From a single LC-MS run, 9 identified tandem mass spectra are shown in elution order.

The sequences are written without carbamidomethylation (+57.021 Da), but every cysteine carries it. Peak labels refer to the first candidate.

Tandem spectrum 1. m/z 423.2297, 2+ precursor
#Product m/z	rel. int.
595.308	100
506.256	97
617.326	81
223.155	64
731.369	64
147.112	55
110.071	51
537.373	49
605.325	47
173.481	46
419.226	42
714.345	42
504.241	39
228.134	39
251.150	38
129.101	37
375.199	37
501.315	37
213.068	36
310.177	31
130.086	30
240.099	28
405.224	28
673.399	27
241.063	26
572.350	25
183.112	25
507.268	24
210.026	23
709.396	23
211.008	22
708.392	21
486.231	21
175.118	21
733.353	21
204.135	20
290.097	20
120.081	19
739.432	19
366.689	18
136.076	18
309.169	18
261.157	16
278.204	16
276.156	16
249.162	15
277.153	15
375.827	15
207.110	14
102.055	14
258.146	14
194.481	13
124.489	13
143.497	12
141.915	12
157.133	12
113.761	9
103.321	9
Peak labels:
147.11 → y_1
261.16 → y_2
375.20 → y_3
504.24 → y_4
617.33 → y_5
309.17 → y_5^2
731.37 → y_6
228.13 → b_2
129.10 → y_1-H2O
130.09 → y_1-NH3
486.23 → y_4-H2O
714.35 → y_6-NH3
102.06 → E immonium
What it could be:
1. LNLENNK selected as M+1 [0.99]
Monoisotopic mass: 843.4450 Da | Bonds covered: 6 of 6 | Order taken from the database: none

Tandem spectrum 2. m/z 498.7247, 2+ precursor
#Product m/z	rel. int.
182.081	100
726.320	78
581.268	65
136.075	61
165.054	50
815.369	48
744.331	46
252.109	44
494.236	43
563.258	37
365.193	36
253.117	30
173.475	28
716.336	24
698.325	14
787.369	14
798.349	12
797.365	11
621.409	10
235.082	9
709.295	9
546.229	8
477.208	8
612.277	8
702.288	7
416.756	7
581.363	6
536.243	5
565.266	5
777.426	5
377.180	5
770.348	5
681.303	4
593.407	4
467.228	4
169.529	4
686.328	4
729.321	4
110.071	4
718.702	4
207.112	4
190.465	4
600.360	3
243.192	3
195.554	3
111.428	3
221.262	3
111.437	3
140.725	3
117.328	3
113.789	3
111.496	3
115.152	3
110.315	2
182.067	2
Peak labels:
182.08 → y_1
253.12 → y_2
252.11 → b_2
365.19 → b_3
494.24 → b_4
581.27 → b_5
744.33 → b_6
815.37 → b_7
235.08 → b_2-NH3
477.21 → b_4-NH3
563.26 → b_5-H2O
726.32 → b_6-H2O
797.37 → b_7-H2O
798.35 → b_7-NH3
716.34 → a_6
787.37 → a_7
467.23 → internal HLES
110.07 → H immonium
136.08 → Y immonium
What it could be:
1. NHLESYAY [0.99]
Monoisotopic mass: 995.4349 Da | Bonds covered: 6 of 7 | Order taken from the database: N1-H2

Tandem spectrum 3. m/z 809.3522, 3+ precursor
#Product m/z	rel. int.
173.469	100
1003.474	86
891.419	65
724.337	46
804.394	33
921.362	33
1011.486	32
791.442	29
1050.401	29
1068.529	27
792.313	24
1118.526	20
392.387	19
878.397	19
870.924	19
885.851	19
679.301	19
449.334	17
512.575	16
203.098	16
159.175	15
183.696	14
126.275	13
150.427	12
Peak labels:
804.39 → y_6
891.42 → y_7
1118.53 → y_9
792.31 → b_6
921.36 → b_7
1050.40 → b_8
What it could be:
1. RFDDEEEEQENLSWEDQVK selected as M+1 [0.90]
Monoisotopic mass: 2424.0353 Da | Bonds covered: 6 of 18 | Order taken from the database: R1-E6, Q9-E10, N11-L12, W14-K19

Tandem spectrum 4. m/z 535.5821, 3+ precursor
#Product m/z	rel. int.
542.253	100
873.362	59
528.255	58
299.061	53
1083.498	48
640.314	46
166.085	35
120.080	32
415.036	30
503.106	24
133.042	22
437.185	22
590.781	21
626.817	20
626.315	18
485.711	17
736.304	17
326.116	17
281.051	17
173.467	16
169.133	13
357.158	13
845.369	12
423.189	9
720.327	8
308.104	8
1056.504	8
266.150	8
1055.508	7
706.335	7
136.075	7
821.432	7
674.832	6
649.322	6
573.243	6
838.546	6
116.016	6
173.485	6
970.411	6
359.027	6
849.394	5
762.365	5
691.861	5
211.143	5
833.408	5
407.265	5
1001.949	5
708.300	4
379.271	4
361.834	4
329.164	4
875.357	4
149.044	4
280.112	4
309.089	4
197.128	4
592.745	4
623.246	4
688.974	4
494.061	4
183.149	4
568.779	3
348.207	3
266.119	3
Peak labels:
166.09 → y_1
326.12 → y_2
573.24 → b_5
736.30 → b_6
873.36 → b_7
437.19 → b_7^2
970.41 → b_8
485.71 → b_8^2
1083.50 → b_9
542.25 → b_9^2
590.78 → b_10^2
640.31 → b_11^2
720.33 → b_12^2
308.10 → y_2-H2O
845.37 → a_7
1055.51 → a_9
169.13 → internal PV-CO
183.15 → internal PL-CO
197.13 → internal PV
211.14 → internal PL
357.16 → internal PVC
407.27 → internal PLPV
120.08 → F immonium
133.04 → C(cam) immonium
136.08 → Y immonium
1056.50 → a_9+i
What it could be:
1. YSAHNYHPLPVCF [0.99]
Monoisotopic mass: 1603.7242 Da | Bonds covered: 8 of 12 | Order taken from the database: Y1-N5

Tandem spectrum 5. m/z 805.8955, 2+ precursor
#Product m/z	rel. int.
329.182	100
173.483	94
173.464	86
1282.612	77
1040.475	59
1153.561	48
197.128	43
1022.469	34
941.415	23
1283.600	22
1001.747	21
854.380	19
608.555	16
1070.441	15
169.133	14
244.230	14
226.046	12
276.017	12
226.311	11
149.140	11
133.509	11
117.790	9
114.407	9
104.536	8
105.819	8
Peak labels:
329.18 → y_3
854.38 → b_8
941.42 → b_9
1040.48 → b_10
1153.56 → b_11
1282.61 → b_12
1022.47 → b_10-H2O
169.13 → internal PV-CO
197.13 → internal PV
What it could be:
1. GSIHACLDSVIEPVN [0.90]
Monoisotopic mass: 1609.7770 Da | Bonds covered: 5 of 14 | Order taken from the database: G1-D8, P13-N15

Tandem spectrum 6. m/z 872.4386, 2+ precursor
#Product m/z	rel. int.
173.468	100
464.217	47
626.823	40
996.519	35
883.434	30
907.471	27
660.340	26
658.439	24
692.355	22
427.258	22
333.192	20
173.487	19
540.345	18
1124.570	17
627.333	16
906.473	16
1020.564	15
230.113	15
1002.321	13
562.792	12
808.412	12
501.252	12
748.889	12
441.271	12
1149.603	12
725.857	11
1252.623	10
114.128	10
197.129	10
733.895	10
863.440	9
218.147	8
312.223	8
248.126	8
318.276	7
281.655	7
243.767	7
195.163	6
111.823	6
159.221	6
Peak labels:
248.13 → y_2
883.43 → b_9
996.52 → b_10
1124.57 → b_11
562.79 → b_11^2
626.82 → b_12^2
748.89 → b_14^2
230.11 → y_2-H2O
863.44 → prec-H2O^2
501.25 → internal IQQM
What it could be:
1. RPATAEDAAIQQMLQT [0.90]
Monoisotopic mass: 1742.8621 Da | Bonds covered: 5 of 15 | Order taken from the database: R1-A9, M13-L14, Q15-T16

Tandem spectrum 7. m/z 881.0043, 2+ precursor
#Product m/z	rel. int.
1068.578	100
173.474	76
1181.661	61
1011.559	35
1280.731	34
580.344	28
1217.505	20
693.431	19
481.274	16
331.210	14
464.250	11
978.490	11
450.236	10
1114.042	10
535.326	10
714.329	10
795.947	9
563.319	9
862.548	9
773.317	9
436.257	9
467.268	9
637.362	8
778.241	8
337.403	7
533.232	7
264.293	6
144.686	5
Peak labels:
331.21 → y_3
1011.56 → y_10
1068.58 → y_11
1181.66 → y_12
1280.73 → y_13
795.95 → y_16^2
481.27 → b_5
580.34 → b_6
693.43 → b_7
464.25 → b_5-NH3
563.32 → b_6-NH3
What it could be:
1. IGPNVVIGPNVVVGN(deam)GVR [0.85]
Monoisotopic mass: 1759.9945 Da | Bonds covered: 6 of 17 | Order taken from the database: I1-G2, P3-V5, P9-N15, G16-R18

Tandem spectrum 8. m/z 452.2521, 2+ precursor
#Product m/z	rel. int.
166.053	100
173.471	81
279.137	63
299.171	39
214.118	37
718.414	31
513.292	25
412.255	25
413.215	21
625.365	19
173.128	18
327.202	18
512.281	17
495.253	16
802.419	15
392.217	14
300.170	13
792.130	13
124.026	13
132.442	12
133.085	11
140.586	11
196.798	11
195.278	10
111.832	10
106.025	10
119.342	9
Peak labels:
166.05 → y_1
279.14 → y_2
392.22 → y_3
214.12 → b_2
327.20 → b_3
512.28 → b_5
625.37 → b_6
495.25 → b_5-NH3
299.17 → internal IGQ
412.26 → internal IGQI
413.22 → internal NIGQ
What it could be:
1. VNIGQILM(ox) [0.99]
Monoisotopic mass: 902.4895 Da | Bonds covered: 5 of 7 | Order taken from the database: V1-N2, G4-Q5

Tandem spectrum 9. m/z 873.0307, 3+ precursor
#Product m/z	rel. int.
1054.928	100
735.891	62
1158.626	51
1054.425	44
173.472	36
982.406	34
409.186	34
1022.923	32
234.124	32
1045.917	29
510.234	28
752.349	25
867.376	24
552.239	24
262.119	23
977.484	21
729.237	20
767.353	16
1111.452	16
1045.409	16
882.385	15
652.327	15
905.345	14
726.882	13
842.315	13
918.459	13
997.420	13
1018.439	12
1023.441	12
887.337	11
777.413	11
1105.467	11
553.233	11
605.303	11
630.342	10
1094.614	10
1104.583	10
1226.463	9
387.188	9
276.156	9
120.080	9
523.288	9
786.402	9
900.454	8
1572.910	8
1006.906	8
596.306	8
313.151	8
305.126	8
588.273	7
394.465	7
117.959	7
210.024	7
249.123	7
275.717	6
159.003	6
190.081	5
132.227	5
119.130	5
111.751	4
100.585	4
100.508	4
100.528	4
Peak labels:
276.16 → y_2
552.24 → y_4
752.35 → y_6
867.38 → y_7
982.41 → y_8
1111.45 → y_9
1226.46 → y_10
1054.43 → y_18^2
262.12 → b_2
409.19 → b_3
510.23 → b_4
918.46 → b_8
387.19 → y_3-H2O
1045.41 → y_18-H2O^2
1045.92 → y_18-NH3^2
900.45 → b_8-H2O
234.12 → a_2
523.29 → internal PPTLN
652.33 → internal PPTLNE
120.08 → F immonium
1054.93 → y_18^2+i
What it could be:
1. NFFTPPTLNEDDDEDDSLM(ox)EEK [0.99]
Monoisotopic mass: 2616.0697 Da | Bonds covered: 11 of 21 | Order taken from the database: N1-F2, P5-L8, N9-D12, S17-L18, M19-E20, E21-K22

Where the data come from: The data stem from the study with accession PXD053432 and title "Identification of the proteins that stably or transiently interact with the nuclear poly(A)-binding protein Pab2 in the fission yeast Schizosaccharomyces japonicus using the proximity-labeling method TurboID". The specimen is from Schizosaccharomyces japonicus. Sample details: material: vegetative cells; genotype: Pab2-TurboID fusion; treatment: bait: Pab2-TurboID proximity labeling; extract: streptavidin enrichment of biotinylated proteins. Enzyme used for proteolysis: trypsin. Instrument: Orbitrap Fusion (fragmentation by HCD).